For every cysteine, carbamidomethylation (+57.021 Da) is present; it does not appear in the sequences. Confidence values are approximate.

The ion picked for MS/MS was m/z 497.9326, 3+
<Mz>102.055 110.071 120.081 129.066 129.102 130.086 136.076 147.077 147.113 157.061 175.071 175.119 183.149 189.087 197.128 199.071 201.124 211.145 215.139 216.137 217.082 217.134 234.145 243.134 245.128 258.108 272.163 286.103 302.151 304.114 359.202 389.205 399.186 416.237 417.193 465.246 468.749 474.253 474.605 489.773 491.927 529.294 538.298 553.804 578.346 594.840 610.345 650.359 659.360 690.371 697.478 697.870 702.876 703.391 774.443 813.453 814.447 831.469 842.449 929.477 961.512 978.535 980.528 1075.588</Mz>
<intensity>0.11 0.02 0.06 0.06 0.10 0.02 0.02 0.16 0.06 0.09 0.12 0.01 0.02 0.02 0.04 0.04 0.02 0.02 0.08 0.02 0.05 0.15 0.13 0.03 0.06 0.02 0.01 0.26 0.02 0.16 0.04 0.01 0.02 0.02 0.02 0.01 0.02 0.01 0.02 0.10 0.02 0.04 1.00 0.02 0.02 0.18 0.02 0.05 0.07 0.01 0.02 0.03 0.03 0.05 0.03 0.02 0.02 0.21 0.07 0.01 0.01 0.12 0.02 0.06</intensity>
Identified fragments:
147.113	y1 +K
234.145	y2 +S
774.443	y7
831.469	y8 +G
416.237	y8++
978.535	y9 +F
489.773	y9++
1075.588	y10 +P
538.298	y10++
594.840	y11++ +L
659.360	y12++ +E
702.876	y13++ +S
175.071	b2 +SS
304.114	b3 +E
417.193	b4 +L
129.102	y1-H2O
130.086	y1-NH3
216.137	y2-H2O
813.453	y8-H2O
814.447	y8-NH3
961.512	y9-NH3
529.294	y10-H2O++
650.359	y12-H2O++
157.061	b2-H2O
286.103	b3-H2O
399.186	b4-H2O
147.077	a2
389.205	a4
491.927	prec-H2O+++
129.066	int(GA)
183.149	int(LP-CO)
189.087	int(SE-CO)
199.071	int(SE-H2O)
211.145	int(LP)
215.139	int(EL-CO)
217.082	int(SE)
217.134	int(PF-CO)
243.134	int(EL)
245.128	int(PF)
302.151	int(PFG)
102.055	Imm-E
120.081	Imm-F
Leading candidate: SSELPFGAARLESK
ID confidence: confident
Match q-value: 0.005
Observed mass: 1490.776 Da

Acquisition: Experimental condition: run type: standard; material: synthetic tryptic peptide pool. Acquisition: HCD on Orbitrap Fusion ETD. These are synthetic peptides, not a digest.